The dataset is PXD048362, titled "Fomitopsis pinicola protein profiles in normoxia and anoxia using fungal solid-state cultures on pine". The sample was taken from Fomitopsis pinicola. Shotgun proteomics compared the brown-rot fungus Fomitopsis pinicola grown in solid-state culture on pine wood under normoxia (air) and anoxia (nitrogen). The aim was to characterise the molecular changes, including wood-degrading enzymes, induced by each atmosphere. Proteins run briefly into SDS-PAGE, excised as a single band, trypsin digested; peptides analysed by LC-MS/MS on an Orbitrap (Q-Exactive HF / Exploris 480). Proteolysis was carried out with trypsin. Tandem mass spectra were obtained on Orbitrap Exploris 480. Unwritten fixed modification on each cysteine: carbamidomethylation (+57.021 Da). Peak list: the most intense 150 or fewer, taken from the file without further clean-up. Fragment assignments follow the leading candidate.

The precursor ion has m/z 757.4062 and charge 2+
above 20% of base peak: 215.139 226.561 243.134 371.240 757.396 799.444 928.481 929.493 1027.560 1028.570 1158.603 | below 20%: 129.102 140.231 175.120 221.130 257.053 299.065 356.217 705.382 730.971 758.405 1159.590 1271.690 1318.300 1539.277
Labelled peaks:
928.481	y8
215.139	a2
243.134	b2
1027.560	y9
371.240	y3
799.444	y7
1158.603	y10
1028.570	y9 isotope
1271.690	y11
175.120	y1
356.217	b3
What it could be: {"EILMVESNVQPVR": "99%"}
Calculated monoisotopic mass: 1512.7970 Da
Precursor neutral mass: 1512.798 Da